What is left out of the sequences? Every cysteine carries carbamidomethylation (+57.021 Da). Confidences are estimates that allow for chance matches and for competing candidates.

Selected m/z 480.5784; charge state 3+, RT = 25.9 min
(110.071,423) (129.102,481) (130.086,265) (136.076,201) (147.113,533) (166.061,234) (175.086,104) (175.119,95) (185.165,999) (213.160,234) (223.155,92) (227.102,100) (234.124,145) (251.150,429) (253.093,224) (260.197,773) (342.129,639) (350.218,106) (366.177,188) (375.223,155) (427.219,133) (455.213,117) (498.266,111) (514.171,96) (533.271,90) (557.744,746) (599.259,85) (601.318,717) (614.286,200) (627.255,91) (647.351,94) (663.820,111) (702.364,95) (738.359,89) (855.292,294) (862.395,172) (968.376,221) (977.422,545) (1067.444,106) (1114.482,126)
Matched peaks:
147.113  y1 +K
260.197  y2 +I
375.223  y3 +D
601.318  y5 +PE
702.364  y6 +T
862.395  y7 +C
977.422  y8 +D
1114.482  y9 +H
557.744  y9++
614.286  y10++ +I
663.820  y11++ +V
213.160  b2 +LV
738.359  b6
129.102  y1-H2O
130.086  y1-NH3
185.165  a2
223.155  internal-IH-CO
227.102  internal-PE
251.150  internal-IH
253.093  internal-HD
342.129  internal-PED
350.218  internal-VIH
366.177  internal-IHD
455.213  internal-PEDI
514.171  internal-HDCT
110.071  immonium H
Likeliest peptide: LVIHDCTPEDIK
Assignment confidence: secure
Next best: -
Modified residues: only the fixed ones
Calculated mass: 1438.7126 Da
Precursor error: +0.5 ppm
Intensity explained: 81%
Bonds covered: 10 of 11
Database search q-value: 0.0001
Protein match: Titin (TTN, Q8WZ42)
Organism: Homo sapiens
Stretches of unproven order: P8-E9

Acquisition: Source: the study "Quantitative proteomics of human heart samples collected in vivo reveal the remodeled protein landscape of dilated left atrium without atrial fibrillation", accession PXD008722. This one is from Homo sapiens. Experimental condition: material: right atrium biopsy; clinical group: mitral valve regurgitation; fraction: 10. Proteins were digested with trypsin. Spectra were acquired by HCD fragmentation; the instrument was Q Exactive.